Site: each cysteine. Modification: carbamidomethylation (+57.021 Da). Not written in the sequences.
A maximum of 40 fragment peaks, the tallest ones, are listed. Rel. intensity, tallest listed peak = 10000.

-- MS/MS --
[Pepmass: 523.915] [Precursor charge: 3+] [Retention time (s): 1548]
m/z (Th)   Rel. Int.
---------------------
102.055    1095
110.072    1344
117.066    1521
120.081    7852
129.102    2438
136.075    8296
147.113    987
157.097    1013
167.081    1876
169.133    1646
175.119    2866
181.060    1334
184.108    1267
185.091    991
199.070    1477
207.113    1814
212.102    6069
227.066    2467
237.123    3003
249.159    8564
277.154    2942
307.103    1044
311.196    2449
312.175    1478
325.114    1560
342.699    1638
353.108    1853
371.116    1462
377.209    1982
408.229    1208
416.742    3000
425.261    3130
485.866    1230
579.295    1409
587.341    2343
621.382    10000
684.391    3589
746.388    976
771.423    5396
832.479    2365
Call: EDGSFSDPNPVIHR
Match confidence: strong
Modifications: none | Elemental formula: C67H100N20O24 | Monoisotopic mass: 1568.7219 Da | Matched intensity: 36% | Cleavages seen: 5 of 13 | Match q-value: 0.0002 | Protein: Complement C4 (LOC106573398, A0ABM3EVL7) | Position in protein: 1114-1127 | Measured neutral mass: 1568.723 Da
Peaks accounted for: y5 621.382, imm. F 120.081, y3 425.261, y7²⁺ 416.742, y1 175.119, b2-H2O 227.066, y5²⁺ 311.196, y7 832.479, y2 312.175, b4-H2O 371.116, imm. H 110.072, a1 102.055

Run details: Sample from Salmo salar. Naive Atlantic salmon were challenged with the amoeba Paramoeba perurans, the cause of amoebic gill disease, and gill and serum were sampled from unchallenged controls and at 2, 3, 4, 7, 9, 11 and 14 days post-inoculation (four fish per timepoint). Label-free proteomics compared each timepoint with naive controls to characterise the early host immune response. This deposit holds serum runs only. Enzyme: trypsin. Instrument and fragmentation method: Q Exactive, HCD.